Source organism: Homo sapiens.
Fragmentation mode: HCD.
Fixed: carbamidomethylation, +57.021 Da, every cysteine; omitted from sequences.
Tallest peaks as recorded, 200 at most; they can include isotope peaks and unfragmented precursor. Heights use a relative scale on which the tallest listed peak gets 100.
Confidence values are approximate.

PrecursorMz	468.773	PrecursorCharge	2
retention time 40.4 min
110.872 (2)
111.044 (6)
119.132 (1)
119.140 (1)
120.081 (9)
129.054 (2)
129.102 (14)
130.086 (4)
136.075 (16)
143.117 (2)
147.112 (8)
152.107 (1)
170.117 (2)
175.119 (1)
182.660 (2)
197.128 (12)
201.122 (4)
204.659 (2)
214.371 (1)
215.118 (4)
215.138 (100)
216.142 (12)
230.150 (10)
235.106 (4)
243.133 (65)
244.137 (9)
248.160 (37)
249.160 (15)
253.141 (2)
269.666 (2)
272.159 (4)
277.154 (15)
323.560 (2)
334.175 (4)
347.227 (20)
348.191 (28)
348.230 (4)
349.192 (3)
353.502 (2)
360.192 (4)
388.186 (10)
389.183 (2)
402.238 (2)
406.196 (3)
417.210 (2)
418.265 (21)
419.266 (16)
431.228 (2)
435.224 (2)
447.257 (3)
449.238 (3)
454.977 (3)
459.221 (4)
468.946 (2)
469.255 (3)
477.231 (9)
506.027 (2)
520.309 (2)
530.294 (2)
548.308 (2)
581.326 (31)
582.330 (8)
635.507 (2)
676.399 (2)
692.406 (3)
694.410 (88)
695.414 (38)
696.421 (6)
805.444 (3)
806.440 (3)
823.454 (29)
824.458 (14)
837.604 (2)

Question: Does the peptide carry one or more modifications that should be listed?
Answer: Negative.

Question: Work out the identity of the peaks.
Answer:
- 129.102: y1-H2O
- 130.086: y1-NH3
- 136.075: immonium Y
- 147.112: y1
- 201.122: y4-NH3++
- 215.138: a2
- 216.142: a2 M+1
- 230.150: y2-H2O
- 235.106: int. YA
- 243.133: b2
- 244.137: b2 M+1
- 248.160: y2
- 249.160: int. LY-CO
- 272.159: int. AVT
- 277.154: int. LY
- 334.175: int. YAV
- 347.227: y3
- 348.191: int. LYA
- 348.230: y3 M+1
- 349.192: int. LYA M+1
- 388.186: int. ELY-H2O
- 406.196: int. ELY
- 418.265: y4
- 435.224: int. YAVT
- 447.257: int. LYAV
- 477.231: int. ELYA
- 581.326: y5
- 582.330: y5 M+1
- 676.399: y6-H2O
- 694.410: y6
- 695.414: y6 M+1
- 696.421: y6 M+2
- 805.444: y7-H2O
- 823.454: y7
- 824.458: y7 M+1

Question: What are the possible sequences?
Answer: IELYAVTK [0.99]

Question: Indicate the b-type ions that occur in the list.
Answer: b2.

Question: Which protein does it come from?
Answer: Peptidyl-prolyl cis-trans isomerase FKBP7 (FKBP7, Q9Y680), residues 139 to 146.